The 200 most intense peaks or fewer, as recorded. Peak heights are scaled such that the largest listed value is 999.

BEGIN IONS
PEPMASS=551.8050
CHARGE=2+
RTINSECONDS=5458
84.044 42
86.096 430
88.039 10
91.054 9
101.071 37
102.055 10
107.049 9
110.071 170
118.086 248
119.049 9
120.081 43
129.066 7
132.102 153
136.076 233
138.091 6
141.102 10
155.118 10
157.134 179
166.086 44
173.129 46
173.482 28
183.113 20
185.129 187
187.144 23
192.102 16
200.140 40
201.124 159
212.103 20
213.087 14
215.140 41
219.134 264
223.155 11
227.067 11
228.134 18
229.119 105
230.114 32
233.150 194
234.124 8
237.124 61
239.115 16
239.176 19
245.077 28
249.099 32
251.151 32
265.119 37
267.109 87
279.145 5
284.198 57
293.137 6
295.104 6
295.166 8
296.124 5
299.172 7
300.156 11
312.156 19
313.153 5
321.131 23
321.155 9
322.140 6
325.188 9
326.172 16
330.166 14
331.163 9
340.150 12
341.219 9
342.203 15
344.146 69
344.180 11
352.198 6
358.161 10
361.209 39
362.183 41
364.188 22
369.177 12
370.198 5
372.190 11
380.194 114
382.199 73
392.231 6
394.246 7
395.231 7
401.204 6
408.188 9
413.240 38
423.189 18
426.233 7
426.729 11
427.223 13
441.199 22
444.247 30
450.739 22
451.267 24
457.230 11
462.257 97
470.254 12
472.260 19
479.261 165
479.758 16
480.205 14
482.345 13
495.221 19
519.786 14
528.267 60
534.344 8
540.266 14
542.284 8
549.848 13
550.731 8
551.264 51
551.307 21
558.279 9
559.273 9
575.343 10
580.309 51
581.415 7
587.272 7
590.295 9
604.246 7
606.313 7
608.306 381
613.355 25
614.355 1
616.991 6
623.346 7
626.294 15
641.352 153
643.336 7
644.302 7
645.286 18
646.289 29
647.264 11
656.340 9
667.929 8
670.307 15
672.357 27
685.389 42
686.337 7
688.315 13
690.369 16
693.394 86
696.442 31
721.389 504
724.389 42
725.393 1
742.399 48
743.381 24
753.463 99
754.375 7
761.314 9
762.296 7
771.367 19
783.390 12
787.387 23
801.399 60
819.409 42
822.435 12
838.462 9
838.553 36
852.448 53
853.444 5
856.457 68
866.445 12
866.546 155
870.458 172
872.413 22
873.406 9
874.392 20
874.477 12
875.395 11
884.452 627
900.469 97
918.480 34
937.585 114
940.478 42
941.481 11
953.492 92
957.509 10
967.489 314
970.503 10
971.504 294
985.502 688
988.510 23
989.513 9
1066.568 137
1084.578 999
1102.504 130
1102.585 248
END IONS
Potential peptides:
1. ALVEDLTQTL: 0.99
Theoretical neutral mass: 1101.5918 Da; Cleavages seen: 8 of 9; Organism: Homo sapiens
Peak identities:
84.044  imm E-H2O
86.096  imm L/I
88.039  imm D
101.071  imm Q
102.055  imm E
132.102  y1
157.134  a2
185.129  b2
215.140  y2-H2O
233.150  y2
284.198  b3
312.156  internal DLT-H2O
313.153  internal TQT-H2O
330.166  internal DLT
331.163  internal TQT
340.150  internal EDL-H2O
344.146  internal VED
344.180  y3-NH3
358.161  internal EDL
361.209  y3
395.231  b4-H2O
413.240  b4
444.247  y4-H2O
457.230  internal LVED
462.257  y4
528.267  b5
575.343  y5
613.355  a6
614.355  a6 isotope
623.346  b6-H2O
641.352  b6
672.357  y6-H2O
690.369  y6
724.389  b7-H2O
725.393  b7-H2O isotope
742.399  b7
801.399  y7-H2O
819.409  y7
852.448  b8-H2O
853.444  b8-H2O isotope
870.458  b8
900.469  y8-H2O
918.480  y8
953.492  b9-H2O
971.504  b9
Likely co-fragmented peptide: DLIHEIYTV (2+, m/z 551.79): y1 118.086, y2 219.134, b2 229.119, b3 342.203, y3 382.199, b4 479.261, b5 608.306, b6 721.389, b7 884.452, b8 985.502

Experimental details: Organism of origin: Homo sapiens. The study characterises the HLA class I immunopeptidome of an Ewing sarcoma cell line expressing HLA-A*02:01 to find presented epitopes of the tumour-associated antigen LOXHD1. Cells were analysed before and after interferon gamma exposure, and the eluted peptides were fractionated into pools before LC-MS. These are peptides measured without any protease digest. Acquired on Orbitrap Fusion.